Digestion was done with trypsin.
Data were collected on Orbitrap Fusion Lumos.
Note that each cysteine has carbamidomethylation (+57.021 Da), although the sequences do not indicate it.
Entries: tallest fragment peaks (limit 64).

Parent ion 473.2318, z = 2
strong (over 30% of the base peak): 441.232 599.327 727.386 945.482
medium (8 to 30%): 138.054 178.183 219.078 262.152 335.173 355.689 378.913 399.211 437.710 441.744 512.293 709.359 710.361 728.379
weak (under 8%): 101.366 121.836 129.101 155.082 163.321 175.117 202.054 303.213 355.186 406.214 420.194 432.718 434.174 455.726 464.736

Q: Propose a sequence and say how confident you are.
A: AM(ox)QSLHSR (0.99)

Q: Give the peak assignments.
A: 175.117 (y1 +R) | 262.152 (y2 +S) | 399.211 (y3 +H) | 512.293 (y4 +L) | 599.327 (y5 +S) | 727.386 (y6 +Q) | 437.710 (y7(2+) +M(ox)) | 219.078 (b2 +AM(ox)) | 434.174 (b4 +QS) | 710.361 (y6-NH3) | 355.186 (y6-H2O(2+)) | 355.689 (y6-NH3(2+)) | 155.082 (b2-CH4SO) | 441.232 (prec-CH4SO(2+))